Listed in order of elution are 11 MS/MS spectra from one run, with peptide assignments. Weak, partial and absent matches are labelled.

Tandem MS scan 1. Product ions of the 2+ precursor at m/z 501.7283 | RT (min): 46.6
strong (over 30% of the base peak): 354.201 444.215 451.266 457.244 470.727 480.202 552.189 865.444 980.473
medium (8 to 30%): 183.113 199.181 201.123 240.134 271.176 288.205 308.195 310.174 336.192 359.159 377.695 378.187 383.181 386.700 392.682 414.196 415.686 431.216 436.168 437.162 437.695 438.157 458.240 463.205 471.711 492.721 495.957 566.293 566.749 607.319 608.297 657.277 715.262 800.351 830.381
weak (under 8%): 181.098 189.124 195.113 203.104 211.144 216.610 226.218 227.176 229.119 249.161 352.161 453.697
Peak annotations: {"y2-17": 271.176, "y2": 288.205, "b4": 437.162, "y3": 451.266, "prec-18(2+)": 492.721, "b5": 552.189, "y4": 566.293, "b6": 715.262, "y7": 865.444}
Best match: DGLEDYIR, carrying a sodium ion in place of a proton (+21.982 Da) at an undetermined site (90%)

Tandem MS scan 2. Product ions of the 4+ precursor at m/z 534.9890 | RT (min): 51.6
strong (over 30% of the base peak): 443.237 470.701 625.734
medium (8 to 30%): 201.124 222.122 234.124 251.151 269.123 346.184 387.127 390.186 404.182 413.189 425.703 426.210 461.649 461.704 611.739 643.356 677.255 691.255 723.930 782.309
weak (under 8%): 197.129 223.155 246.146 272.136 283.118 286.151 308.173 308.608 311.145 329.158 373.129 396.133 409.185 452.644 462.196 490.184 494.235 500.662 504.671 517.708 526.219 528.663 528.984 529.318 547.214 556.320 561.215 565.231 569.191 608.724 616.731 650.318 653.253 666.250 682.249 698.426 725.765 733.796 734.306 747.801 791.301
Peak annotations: {"IS internal": 201.124, "y4(2+)": 222.122, "a2": 223.155, "b2": 251.151, "PGN internal": 269.123, "y2-17": 272.136, "b3": 308.173, "y3-17": 329.158, "y3": 346.184, "y4-17": 426.210, "y4": 443.237, "y5": 556.320, "b10(2+)": 561.215, "b11-18(2+)": 616.731, "b11(2+)": 625.734, "y6": 643.356, "b12-18(2+)": 682.249, "b12(2+)": 691.255, "b13(2+)": 747.801, "b14-18(2+)": 782.309}
Best match: IHGLADC(cam)MQGEMISLPGNR with a calcium ion in place of two protons (+37.947 Da); the site is not settled (90%)

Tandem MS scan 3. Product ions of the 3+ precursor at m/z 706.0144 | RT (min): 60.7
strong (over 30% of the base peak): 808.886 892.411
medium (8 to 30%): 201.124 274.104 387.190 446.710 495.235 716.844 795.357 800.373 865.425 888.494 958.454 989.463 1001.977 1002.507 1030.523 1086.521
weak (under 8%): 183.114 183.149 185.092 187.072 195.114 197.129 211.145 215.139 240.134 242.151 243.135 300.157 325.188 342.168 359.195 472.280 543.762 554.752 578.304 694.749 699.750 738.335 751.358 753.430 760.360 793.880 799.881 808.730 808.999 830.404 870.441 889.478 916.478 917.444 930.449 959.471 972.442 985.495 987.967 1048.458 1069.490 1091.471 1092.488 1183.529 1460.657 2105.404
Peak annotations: none made
Best match: none found

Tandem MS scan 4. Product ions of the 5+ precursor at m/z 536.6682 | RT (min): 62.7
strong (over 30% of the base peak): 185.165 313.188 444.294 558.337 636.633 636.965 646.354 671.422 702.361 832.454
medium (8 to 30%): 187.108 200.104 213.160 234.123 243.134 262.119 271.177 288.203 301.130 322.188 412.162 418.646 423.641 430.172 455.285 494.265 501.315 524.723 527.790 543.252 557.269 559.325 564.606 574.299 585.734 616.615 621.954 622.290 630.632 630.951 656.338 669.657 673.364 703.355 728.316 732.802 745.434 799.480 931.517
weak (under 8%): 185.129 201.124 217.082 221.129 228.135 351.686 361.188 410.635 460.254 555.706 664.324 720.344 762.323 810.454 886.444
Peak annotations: {"b2": 185.129, "y2-17": 271.177, "y2": 288.203, "b3": 313.188, "FNV internal": 361.188, "y4": 444.294, "b4": 460.254, "b5-17": 557.269, "y5": 559.325, "y16(3+)": 564.606, "b5": 574.299, "y18(3+)": 636.633, "y18(3+)+i": 636.965, "y6": 646.354, "b6-17": 656.338, "y19(3+)": 669.657, "b6": 673.364, "y8": 832.454, "y9": 931.517}
Best match: IAQFNVVSEAHNEGTIVSVSDGVIR, carrying a calcium ion in place of two protons (+37.947 Da) at an undetermined site (90%)

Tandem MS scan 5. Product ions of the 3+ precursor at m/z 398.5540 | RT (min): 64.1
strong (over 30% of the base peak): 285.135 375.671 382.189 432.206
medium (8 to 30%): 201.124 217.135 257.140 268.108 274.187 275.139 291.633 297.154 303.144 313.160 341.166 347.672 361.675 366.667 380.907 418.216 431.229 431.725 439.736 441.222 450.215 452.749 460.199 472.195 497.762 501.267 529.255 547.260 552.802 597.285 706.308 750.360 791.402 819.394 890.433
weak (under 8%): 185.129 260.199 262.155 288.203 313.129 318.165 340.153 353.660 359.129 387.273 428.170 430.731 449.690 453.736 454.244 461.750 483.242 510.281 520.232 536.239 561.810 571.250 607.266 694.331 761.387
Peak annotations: none made
Best match: not identified

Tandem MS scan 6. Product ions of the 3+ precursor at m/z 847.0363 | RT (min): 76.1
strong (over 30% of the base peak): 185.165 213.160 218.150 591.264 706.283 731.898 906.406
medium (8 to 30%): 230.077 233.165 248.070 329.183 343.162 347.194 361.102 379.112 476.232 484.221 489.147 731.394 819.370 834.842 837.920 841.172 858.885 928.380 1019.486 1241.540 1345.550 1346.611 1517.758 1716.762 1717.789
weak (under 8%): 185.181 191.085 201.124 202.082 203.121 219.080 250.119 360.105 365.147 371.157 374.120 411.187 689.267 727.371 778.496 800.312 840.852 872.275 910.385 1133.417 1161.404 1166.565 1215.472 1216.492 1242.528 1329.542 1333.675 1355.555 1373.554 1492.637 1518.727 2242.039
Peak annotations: {"a2": 185.165, "MS-28 internal": 191.085, "y2-17": 201.124, "b2": 213.160, "y2": 218.150, "MS internal": 219.080, "SC(cam) internal": 248.070, "y3-18": 329.183, "y3": 347.194, "DDE internal": 360.105, "MSC(cam)-18 internal": 361.102, "DEE internal": 374.120, "MSC(cam) internal": 379.112, "y4": 476.232, "DDEE internal": 489.147, "b5": 591.264, "y6-17": 689.267, "y6": 706.283, "y7": 819.370, "y16(2+)": 858.885, "y8": 906.406, "y9": 1019.486, "y10": 1166.565, "b11": 1215.472, "a13": 1345.550, "b13-18": 1355.555, "b13": 1373.554, "y16": 1716.762}
Best match: LVMSC(cam)MTPASDGTFISIDDEEAK with a sodium ion in place of a proton (+21.982 Da) (unlocalised) (90%)

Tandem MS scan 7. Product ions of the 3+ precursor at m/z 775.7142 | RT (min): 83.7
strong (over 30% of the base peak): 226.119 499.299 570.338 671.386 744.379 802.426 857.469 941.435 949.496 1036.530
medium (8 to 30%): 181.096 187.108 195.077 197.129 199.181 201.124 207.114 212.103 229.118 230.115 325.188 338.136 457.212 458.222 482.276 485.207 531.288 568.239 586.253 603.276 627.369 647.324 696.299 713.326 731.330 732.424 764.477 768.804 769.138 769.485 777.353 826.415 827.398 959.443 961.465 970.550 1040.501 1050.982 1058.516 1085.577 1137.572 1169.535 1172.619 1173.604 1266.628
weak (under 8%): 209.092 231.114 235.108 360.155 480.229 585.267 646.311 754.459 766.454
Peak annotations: {"ID-28 internal": 201.124, "SF-28 internal": 207.114, "b2-17": 209.092, "TQ-18 internal": 212.103, "b2": 226.119, "ID internal": 229.118, "TQ internal": 230.115, "SF internal": 235.108, "PQV internal": 325.188, "b3-17": 338.136, "TQID internal": 458.222, "y4-17": 482.276, "b4-17": 485.207, "y4": 499.299, "y5": 570.338, "b5-18": 585.267, "b5-17": 586.253, "b5": 603.276, "y6": 671.386, "b6-18": 713.326, "b6": 731.330, "y7": 802.426, "b7-18": 826.415, "b7-17": 827.398, "b8-18": 941.435, "y8": 949.496, "b8": 959.443, "y9": 1036.530, "b9-18": 1040.501, "b9": 1058.516, "y10": 1137.572, "y11": 1266.628}
Best match: QPEFTQIDVETSFMTAPQVR as its M+1 isotope (99%)
Molecular formula: C102H158N26O34S
Monoisotopic mass: 2323.1154 Da
Matched intensity: 64%
Order not shown by the fragments: Q1-P2, E3-T5, I7-D8, P17-R20

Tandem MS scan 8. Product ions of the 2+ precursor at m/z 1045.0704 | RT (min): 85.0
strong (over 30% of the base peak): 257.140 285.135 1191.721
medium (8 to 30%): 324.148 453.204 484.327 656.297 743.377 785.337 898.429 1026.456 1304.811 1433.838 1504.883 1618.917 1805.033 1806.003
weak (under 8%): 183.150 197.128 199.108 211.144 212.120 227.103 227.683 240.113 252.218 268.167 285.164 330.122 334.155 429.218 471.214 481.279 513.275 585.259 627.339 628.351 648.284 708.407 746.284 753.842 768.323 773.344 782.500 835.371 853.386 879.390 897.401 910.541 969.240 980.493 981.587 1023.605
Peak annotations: {"IP-28 internal": 183.150, "VP internal": 197.128, "IP internal": 211.144, "a2": 257.140, "AVP internal": 268.167, "b2": 285.135, "FW internal": 334.155, "b3-18": 453.204, "b3": 471.214, "y4": 484.327, "b4": 585.259, "b5": 656.297, "b6-17": 768.323, "y8": 782.500, "b6": 785.337, "b7": 898.429, "y9": 910.541, "y10": 981.587, "y12": 1191.721, "y13": 1304.811, "y14": 1433.838, "y15": 1504.883, "y16": 1618.917, "y17": 1805.033}
Best match: HFWNAEIPLAQGAAVPLVR (99%)
Molecular formula: C98H149N27O24
Monoisotopic mass: 2088.1269 Da
Mass error: -0.3 ppm
Matched intensity: 75%
Order not shown by the fragments: H1-F2, P8-L9, G12-V15, P16-R19

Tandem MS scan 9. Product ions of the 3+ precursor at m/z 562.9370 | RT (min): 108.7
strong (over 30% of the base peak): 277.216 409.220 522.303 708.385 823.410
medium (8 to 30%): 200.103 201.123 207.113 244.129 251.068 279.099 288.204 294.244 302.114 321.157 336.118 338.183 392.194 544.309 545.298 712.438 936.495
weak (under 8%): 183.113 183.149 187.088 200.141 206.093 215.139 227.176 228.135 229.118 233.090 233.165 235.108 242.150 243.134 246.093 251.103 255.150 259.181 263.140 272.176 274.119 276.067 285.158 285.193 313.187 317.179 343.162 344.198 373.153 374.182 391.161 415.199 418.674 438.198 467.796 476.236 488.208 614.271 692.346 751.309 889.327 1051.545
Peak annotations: {"NL-28 internal": 200.141, "LD-28 internal": 201.123, "AY-28 internal": 207.113, "NL internal": 228.135, "LD internal": 229.118, "AY internal": 235.108, "MN internal": 246.093, "YD-28 internal": 251.103, "DW-28 internal": 274.119, "YD internal": 279.099, "DW internal": 302.114, "y2-17": 321.157, "YDG internal": 336.118, "y2": 338.183, "NLD internal": 343.162, "y3-17": 392.194, "y3": 409.220, "LDW internal": 415.199, "y4": 522.303, "y5": 708.385, "b7": 751.309, "y6": 823.410, "y7": 936.495}
Best match: GLYDGMNLDWLAYR (90%)
Molecular formula: C77H111N19O22S
Monoisotopic mass: 1685.7872 Da
Mass error: +1.2 ppm
Matched intensity: 64%
Order not shown by the fragments: G1-N7, Y13-R14

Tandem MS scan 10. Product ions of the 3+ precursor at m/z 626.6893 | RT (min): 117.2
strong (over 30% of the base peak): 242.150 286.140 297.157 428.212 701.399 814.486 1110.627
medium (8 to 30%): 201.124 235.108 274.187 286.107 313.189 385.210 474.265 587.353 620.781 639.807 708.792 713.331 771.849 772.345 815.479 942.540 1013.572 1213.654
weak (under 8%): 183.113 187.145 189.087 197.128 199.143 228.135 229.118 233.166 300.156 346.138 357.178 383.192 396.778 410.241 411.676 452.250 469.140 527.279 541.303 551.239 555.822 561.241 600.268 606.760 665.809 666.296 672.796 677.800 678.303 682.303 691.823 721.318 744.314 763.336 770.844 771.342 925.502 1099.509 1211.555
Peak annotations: {"VP internal": 197.128, "DI-28 internal": 201.124, "IN internal": 228.135, "DI internal": 229.118, "b2": 242.150, "y2": 274.187, "VAD internal": 286.140, "PAQ internal": 297.157, "ADI internal": 300.156, "b3": 313.189, "DIAG internal": 357.178, "PAQI internal": 410.241, "b4": 428.212, "y4": 474.265, "b5": 541.303, "y10(2+)": 555.822, "y5": 587.353, "y6": 701.399, "y7": 814.486, "y8-17": 925.502, "y8": 942.540, "y9": 1013.572, "y10": 1110.627}
Best match: (carb)-VVADIAGVPAQINIAEVR (85%) or another sequence or form (15%)
Molecular formula: C82H140N24O26
Monoisotopic mass: 1877.0371 Da
Mass error: +4.8 ppm
Matched intensity: 64%
Order not shown by the fragments: V1-V2, A6-V8, A15-E16, V17-R18

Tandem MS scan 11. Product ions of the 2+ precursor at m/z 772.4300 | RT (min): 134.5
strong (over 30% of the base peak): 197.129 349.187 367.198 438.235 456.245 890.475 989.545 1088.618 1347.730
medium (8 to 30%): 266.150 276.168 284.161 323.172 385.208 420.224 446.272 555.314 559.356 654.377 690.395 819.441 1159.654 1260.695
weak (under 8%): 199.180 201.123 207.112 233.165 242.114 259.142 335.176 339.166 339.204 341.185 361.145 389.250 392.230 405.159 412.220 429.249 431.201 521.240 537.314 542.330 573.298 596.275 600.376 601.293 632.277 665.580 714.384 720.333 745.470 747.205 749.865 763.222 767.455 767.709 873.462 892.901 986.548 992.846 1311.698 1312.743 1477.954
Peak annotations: {"b2": 197.129, "y2-17": 259.142, "b3-18": 266.150, "y2": 276.168, "b3": 284.161, "b4-18": 367.198, "b4": 385.208, "y3": 389.250, "y4-17": 429.249, "b5-18": 438.235, "y4": 446.272, "b5": 456.245, "y5-17": 542.330, "b6": 555.314, "y5": 559.356, "b7": 654.377, "y6": 690.395, "y7": 819.441, "y8": 890.475, "y9": 989.545, "y10": 1088.618, "y11": 1159.654, "y12": 1260.695, "y13": 1347.730}
Best match: (+26)-VASTAVVAEMLGLTR (90%)
Monoisotopic mass: 1542.8440 Da
Mass error: +1.0 ppm
Matched intensity: 79%
Order not shown by the fragments: V1-A2, T14-R15

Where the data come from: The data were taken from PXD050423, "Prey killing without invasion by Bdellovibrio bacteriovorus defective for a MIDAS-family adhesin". The sample: organism: Escherichia coli prey with Bdellovibrio bacteriovorus predator; strain: B. bacteriovorus HD100 Δbd0875 on E. coli S17-1; material: empty bdelloplasts enriched by Percoll gradient; genotype: predator deletion of bd0875 (MIDAS adhesin). Proteolysis: trypsin. The mass spectrometer used was Q Exactive, with HCD as the fragmentation method.